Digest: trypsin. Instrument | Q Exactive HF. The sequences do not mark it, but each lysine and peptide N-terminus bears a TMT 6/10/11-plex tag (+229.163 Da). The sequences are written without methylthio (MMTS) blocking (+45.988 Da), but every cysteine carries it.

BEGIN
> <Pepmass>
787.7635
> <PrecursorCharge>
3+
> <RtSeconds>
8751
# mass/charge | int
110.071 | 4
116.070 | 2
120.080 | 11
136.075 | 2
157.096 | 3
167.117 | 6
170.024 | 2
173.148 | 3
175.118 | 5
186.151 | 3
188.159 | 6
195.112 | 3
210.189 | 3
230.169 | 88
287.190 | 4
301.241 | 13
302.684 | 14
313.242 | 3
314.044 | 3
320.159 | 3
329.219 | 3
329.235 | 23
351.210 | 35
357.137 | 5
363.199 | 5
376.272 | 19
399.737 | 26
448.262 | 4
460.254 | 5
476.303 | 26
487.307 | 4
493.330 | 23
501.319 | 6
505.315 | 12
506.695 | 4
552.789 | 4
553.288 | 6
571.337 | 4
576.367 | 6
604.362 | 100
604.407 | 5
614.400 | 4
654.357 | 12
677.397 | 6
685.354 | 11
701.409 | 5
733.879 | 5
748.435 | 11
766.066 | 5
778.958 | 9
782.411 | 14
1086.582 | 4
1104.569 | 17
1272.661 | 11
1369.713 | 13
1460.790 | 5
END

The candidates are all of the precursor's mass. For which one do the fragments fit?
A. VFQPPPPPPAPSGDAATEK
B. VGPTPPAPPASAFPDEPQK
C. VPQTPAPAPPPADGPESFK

A.

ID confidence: 0.99
What each peak is: imm F (120.08) | PP-CO internal (167.12) | PP internal (195.11) | tag ion (230.17) | a1 (301.24) | b1 (329.24) | PSGD internal (357.14) | PPPA internal (363.20) | y1 (376.27) | PPPPA internal (460.25) | b2 (476.30) | y2-H2O (487.31) | y2 (505.32) | y9^2 (552.79) | a3 (576.37) | b3 (604.36) | y4 (677.40) | y12^2 (685.35) | b4 (701.41) | y13^2 (733.88) | y5 (748.44) | y14^2 (782.41) | y9 (1104.57) | y11 (1272.66) | y12 (1369.71)